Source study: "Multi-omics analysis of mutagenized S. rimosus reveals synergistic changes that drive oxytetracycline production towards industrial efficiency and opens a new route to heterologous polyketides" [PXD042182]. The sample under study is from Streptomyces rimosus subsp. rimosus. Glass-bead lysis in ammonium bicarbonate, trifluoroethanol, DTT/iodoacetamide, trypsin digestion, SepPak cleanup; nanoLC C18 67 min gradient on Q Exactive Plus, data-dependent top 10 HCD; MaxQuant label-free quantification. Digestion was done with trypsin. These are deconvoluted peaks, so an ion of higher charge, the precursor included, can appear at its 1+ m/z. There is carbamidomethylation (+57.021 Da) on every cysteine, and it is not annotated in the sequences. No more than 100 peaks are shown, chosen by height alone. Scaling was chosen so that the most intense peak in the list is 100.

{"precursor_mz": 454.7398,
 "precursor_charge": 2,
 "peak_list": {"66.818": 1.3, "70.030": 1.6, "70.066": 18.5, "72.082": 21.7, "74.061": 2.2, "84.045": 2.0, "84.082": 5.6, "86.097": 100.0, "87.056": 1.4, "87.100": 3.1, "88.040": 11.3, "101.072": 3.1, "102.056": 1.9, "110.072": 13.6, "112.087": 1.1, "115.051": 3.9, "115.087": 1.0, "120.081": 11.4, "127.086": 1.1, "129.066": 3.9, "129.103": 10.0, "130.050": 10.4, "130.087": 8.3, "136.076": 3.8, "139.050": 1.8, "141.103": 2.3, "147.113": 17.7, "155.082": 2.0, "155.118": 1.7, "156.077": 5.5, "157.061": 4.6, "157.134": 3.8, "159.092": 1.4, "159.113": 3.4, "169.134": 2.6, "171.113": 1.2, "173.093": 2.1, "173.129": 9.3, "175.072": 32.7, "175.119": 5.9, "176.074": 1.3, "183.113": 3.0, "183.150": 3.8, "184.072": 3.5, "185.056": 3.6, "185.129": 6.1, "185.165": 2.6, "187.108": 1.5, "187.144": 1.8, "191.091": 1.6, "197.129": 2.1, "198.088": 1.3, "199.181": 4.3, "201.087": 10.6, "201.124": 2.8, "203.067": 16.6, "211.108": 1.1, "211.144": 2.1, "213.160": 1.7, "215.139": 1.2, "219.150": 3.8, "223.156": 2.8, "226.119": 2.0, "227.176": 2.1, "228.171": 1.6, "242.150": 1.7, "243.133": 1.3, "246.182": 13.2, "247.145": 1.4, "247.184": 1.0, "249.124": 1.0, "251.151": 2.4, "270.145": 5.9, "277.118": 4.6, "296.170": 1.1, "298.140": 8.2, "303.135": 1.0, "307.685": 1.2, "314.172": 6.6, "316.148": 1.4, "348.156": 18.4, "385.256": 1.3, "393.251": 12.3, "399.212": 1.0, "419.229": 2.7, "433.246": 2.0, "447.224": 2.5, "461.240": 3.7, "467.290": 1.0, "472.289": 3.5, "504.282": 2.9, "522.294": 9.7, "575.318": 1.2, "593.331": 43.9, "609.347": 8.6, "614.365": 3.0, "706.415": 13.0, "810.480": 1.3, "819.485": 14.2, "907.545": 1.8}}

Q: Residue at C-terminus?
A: K, that is, lysine.

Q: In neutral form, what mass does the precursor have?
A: With 1.00728 as the proton mass, (m/z − 1.00728) × 2 = 907.465 Da.

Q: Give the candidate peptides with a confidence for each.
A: DSLAEFVK - 99%

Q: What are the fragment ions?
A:
* 86.097 = imm. L/I
* 593.331 = y5
* 175.072 = a2
* 72.082 = imm. V
* 348.156 = int(AEF)
* 147.113 = y1
* 203.067 = b2
* 246.182 = y2
* 706.415 = y6
* 393.251 = y3
* 120.081 = imm. F
* 88.040 = a1
* 201.087 = int(AE)
* 129.103 = y1-H2O
* 522.294 = y4
* 173.129 = int(SL-CO)
* 130.087 = y1-NH3
* 298.140 = b3-H2O
* 314.172 = int(LAE)
* 185.129 = int(LA)
* 84.082 = imm. K-NH3
* 277.118 = int(EF)
* 157.134 = int(LA-CO)
* 219.150 = int(FV-CO)
* 461.240 = int(LAEF)
* 185.056 = b2-H2O
* 87.100 = imm. L/I isotope
* 183.113 = int(SL-H2O)
* 504.282 = y4-H2O
* 201.124 = int(SL)
* 447.224 = int(AEFV)
* 173.093 = int(AE-CO)
* 84.045 = imm. E-H2O
* 102.056 = imm. E
* 228.171 = y2-H2O
* 316.148 = b3
* 247.145 = int(FV)
* 176.074 = a2 isotope
* 575.318 = y5-H2O
* 249.124 = int(EF-CO)
* 247.184 = y2 isotope

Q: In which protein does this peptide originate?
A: Nucleoid-associated protein Lsr2 (lsr2, A0ABY3Z2Z2), residues 50 to 57.

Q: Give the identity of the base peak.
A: The signal at m/z 86.097 is annotated imm. L/I: the immonium ion of leucine or isoleucine.